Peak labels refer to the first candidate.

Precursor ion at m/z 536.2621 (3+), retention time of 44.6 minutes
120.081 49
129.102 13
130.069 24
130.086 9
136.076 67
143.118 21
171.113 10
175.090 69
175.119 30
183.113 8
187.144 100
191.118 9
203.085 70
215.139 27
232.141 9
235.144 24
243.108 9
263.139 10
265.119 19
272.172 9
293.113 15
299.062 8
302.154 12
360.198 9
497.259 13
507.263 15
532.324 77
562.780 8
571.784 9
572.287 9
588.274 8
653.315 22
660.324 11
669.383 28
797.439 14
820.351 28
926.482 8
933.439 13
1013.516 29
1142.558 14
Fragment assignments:
120.081 immonium F
136.076 immonium Y
143.118 internal AV-CO
171.113 internal AV
175.090 a2
175.119 y1
203.085 b2
235.144 internal VY-CO
263.139 internal VY
265.119 internal YE-CO
293.113 internal YE
302.154 b3
507.263 y8++
532.324 y4
562.780 y9-H2O++
571.784 y9++
572.287 y9++ iso1
653.315 y10++
669.383 y5
797.439 y6
926.482 y7
1013.516 y8
1142.558 y9
Possible peptides:
#1 MAVYESEQHPFLR (99%)
Molecular formula: C72H107N19O21S
Calculated monoisotopic mass: 1605.7610 Da
Share of listed intensity explained: 67%
Cleavages seen: 9 of 12
Protein match: Class I glutamine amidotransferase family protein (MXAN_3825, Q1D5R6)
Protein positions: 52-64
Measured neutral mass: 1605.764 Da
Order not fixed by the main ion series: M1-A2, P10-L12

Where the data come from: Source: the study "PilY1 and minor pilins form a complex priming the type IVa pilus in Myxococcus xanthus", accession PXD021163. The sample material stems from Myxococcus xanthus DK 1622. The study asks how PilY1 and four minor pilins contribute to type IVa pilus extension in Myxococcus xanthus. Label-free proteomics was used on whole-cell extracts of cells grown on CTT agar and on pull-downs of tagged PilY1.3 or PilW3 against tagged GFP controls, to find interaction partners within the pilus machine. Protease: trypsin. Note that the instrument was Q Exactive.